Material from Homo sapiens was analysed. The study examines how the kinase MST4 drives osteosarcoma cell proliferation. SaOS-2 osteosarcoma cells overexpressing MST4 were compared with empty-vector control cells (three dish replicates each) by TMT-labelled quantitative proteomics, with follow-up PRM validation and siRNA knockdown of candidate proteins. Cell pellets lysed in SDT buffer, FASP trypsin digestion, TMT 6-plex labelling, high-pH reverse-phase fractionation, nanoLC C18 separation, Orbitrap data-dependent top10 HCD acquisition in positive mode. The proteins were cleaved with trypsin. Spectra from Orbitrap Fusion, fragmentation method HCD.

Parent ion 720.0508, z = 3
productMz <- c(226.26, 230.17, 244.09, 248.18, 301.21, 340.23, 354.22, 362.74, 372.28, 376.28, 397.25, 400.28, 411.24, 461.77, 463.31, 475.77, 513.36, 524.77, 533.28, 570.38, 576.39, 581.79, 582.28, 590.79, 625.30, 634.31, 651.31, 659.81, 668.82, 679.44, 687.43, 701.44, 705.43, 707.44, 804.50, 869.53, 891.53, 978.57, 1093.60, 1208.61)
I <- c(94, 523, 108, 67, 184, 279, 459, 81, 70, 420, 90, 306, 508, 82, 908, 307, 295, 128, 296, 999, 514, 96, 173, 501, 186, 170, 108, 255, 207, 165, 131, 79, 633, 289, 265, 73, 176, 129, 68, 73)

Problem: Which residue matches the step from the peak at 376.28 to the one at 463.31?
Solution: The two peaks differ by 87.03; this matches serine (S), residue mass 87.03.

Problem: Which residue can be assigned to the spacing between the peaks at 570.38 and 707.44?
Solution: The gap comes to 137.06. The residue that fits is histidine (H), residue mass 137.06.

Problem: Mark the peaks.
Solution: 376.28 is y1 +K[+229.1629], 463.31 is y2 +S, 576.39 is y3 +I, 705.43 is y4 +E, 804.50 is y5 +V, 891.53 is y6 +S, 978.57 is y7 +S, 1208.61 is y9 +DD, 301.21 is b1 +[+229.1629]-A, 400.28 is b2 +V, 513.36 is b3 +L, 570.38 is b4 +G, 707.44 is b5 +H, 354.22 is b5++, 411.24 is b6++ +N, 475.77 is b7++ +E, 533.28 is b8++ +D, 590.79 is b9++ +D, 634.31 is b10++ +S, 687.43 is y4-H2O, 524.77 is b8-NH3++, 581.79 is b9-H2O++, 582.28 is b9-NH3++, 625.30 is b10-H2O++, 668.82 is b11-H2O++, 372.28 is a2, 679.44 is a5, 244.09 is int(NE), 230.17 is whole tag

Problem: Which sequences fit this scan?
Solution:
#1 [+229.1629]-AVLGHNEDDSSVEISK[+229.1629], firm, 99%

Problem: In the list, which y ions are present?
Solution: y1, y2, y3, y4, y5, y6, y7 and y9.

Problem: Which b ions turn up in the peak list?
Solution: b1, b2, b3, b4, b5, b6, b7, b8, b9 and b10.

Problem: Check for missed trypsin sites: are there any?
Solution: No, none.